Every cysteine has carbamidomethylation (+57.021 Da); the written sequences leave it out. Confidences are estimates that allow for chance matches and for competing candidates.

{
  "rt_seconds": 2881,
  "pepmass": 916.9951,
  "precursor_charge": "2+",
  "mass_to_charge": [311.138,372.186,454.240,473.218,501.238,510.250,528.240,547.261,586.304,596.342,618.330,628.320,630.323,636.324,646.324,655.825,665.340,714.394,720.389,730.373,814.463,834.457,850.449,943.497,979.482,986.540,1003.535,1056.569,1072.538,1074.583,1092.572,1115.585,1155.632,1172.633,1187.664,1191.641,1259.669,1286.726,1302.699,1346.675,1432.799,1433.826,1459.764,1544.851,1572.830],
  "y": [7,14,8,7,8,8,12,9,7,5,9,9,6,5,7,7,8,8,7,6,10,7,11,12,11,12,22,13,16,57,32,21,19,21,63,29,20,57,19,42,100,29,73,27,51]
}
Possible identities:
1. GDGGLFVLAREGSSLLEL | 0.99
Calculated mass: 1831.9680 Da | Error: +4.2 ppm | Intensity explained: 54% | From protein: Probable plastid-lipid-associated protein 3, chloroplastic (PAP3, O82291) | Species: Arabidopsis thaliana | Observed mass: 1831.976 Da | Order taken from the database: G1-L5, G12-S13, E17-L18
Explained peaks:
b(6) 547.26
b(7)-H2O 628.32
b(13) 2+ 630.32
b(7) 646.32
b(15) 2+ 730.37
b(10) 986.54
y(9) 1003.54
y(10)-H2O 1056.57
y(10) 1074.58
b(11) 1115.59
y(11) 1187.66
y(12) 1286.73
b(14) 1346.68
y(13) 1433.83
b(15) 1459.76
a(16) 1544.85
b(16) 1572.83

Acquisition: The specimen is from Arabidopsis thaliana. Sample conditions: strain: Col-0; time: 2.5 weeks growth; medium: soil, 16 hour photoperiod. The peptides come from proteins digested with trypsin. Acquired on Q Exactive.